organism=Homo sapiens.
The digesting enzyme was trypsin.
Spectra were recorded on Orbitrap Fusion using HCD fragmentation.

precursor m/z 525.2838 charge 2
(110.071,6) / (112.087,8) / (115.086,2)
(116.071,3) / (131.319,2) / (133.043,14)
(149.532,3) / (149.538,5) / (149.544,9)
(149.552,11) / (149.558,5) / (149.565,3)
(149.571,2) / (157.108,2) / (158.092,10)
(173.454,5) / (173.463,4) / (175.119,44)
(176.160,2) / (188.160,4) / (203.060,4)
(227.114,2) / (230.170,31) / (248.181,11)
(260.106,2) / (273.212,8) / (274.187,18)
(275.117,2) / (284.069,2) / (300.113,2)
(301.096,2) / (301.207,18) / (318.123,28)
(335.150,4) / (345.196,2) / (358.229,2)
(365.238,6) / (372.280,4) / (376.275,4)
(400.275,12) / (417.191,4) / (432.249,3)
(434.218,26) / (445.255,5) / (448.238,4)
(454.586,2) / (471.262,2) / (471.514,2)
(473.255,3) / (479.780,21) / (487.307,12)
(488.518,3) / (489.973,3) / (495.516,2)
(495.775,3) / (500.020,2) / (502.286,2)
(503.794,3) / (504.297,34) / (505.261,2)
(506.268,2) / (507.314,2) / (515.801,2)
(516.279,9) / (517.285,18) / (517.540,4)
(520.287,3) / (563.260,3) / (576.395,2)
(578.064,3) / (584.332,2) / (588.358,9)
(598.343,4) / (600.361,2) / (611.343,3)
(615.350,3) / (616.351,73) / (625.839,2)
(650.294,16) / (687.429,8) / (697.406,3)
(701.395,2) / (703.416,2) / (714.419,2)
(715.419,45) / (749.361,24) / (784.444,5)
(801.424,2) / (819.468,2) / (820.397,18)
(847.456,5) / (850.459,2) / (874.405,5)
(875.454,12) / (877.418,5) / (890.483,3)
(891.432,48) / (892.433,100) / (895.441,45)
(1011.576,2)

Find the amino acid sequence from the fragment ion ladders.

Precursor neutral mass is 1048.553 Da (m/z 525.2838, charge state 2+).

y-ion series, C-terminus onward, starting at 19.018 (water plus a proton):
y1 175.119: +156.101 = R
y2 335.150: +160.031 = C(+57.02)
y3 434.218: +99.068 = V
y4 563.260: +129.042 = E
y5 650.294: +87.034 = S
y6 749.361: +99.067 = V
From the last y ion to the whole peptide (MH+): 300.20 = A with the terminal +229.16

b series from the N-terminal end, starting value H+ (1.007):
b1 301.207: +300.200 = A with the terminal +229.16
b2 400.275: +99.068 = V
b3 487.307: +87.032 = S
b4 616.351: +129.044 = E
b5 715.419: +99.068 = V
b6 875.454: +160.035 = C(+57.02)
Remaining mass between the last b ion and MH+ - H2O: 156.10 = R

So the match is [+229.1629]-AVSEVC[+57.0215]R, and its mass works out to 1048.554 Da.

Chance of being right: 99%
Identified fragments:
m/z 112.087: imm. R-NH3
m/z 133.043: imm. C(cam)
m/z 157.108: y1-H2O+
m/z 158.092: y1-NH3+
m/z 175.119: y1+
m/z 230.170: cleaved tag
m/z 273.212: a1+
m/z 301.207: b1+
m/z 318.123: y2-NH3+
m/z 335.150: y2+
m/z 372.280: a2+
m/z 400.275: b2+
m/z 417.191: y3-NH3+
m/z 434.218: y3+
m/z 487.307: b3+
m/z 516.279: parent-H2O++
m/z 563.260: y4+
m/z 588.358: a4+
m/z 598.343: b4-H2O+
m/z 616.351: b4+
m/z 650.294: y5+
m/z 687.429: a5+
m/z 697.406: b5-H2O+
m/z 715.419: b5+
m/z 749.361: y6+
m/z 847.456: a6+
m/z 875.454: b6+